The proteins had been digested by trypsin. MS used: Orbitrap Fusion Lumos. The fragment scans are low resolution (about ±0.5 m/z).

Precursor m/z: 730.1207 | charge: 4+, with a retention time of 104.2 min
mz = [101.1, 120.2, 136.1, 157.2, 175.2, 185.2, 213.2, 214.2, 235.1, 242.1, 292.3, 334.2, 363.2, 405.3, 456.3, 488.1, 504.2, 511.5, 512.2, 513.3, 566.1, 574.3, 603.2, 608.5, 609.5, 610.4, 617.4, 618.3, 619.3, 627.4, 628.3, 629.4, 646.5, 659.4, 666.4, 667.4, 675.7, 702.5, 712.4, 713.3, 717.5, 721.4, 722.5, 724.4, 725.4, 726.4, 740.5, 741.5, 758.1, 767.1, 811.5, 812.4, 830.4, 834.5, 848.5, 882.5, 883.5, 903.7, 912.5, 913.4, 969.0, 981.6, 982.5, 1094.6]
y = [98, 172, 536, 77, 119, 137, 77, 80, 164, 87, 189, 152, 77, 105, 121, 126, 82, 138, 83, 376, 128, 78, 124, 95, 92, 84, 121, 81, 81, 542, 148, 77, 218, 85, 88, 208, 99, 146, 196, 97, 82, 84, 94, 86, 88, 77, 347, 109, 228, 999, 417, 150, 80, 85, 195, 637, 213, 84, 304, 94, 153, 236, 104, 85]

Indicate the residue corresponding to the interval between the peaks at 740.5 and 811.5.
The interval measures 71.0 and matches alanine (A), residue mass 71.0.

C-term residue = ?
Arginine, i.e. R.

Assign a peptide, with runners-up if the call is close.
M[+15.9949]SVAQTAHSQFEQAYQLVAAINGPLAR
Conf.: 0.99

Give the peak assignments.
b14++ = 767.1, y9 = 882.5, y6 = 627.4, imm Y = 136.1, y8 = 811.5, y5 = 513.3, y7 = 740.5, b16++ = 912.5, y10 = 981.6, b14-H2O++ = 758.1, y9 isotope = 883.5, b12++ = 667.4, b15++ or y16-H2O++ = 848.5, imm F = 120.2, b2 = 235.1, b17++ = 969.0, b3 = 334.2, y8 isotope = 812.4, y6 isotope = 628.3, y4 = 456.3, y1 = 175.2, y7 isotope = 741.5, b4 = 405.3, y10 isotope = 982.5, y7-H2O or b13-H2O++ = 722.5, y11 = 1094.6, y1-H2O = 157.2

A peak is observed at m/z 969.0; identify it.
What appears at m/z 969.0 is b17++, namely the first 17 residues (MSVAQTAHSQFEQAYQL), charge 2+.

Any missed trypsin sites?
It has none.

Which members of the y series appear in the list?
y1, y4, y5, y6, y7, y8, y9, y10 and y11.

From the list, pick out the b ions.
b2, b3, b4, b12, b14, b16 and b17.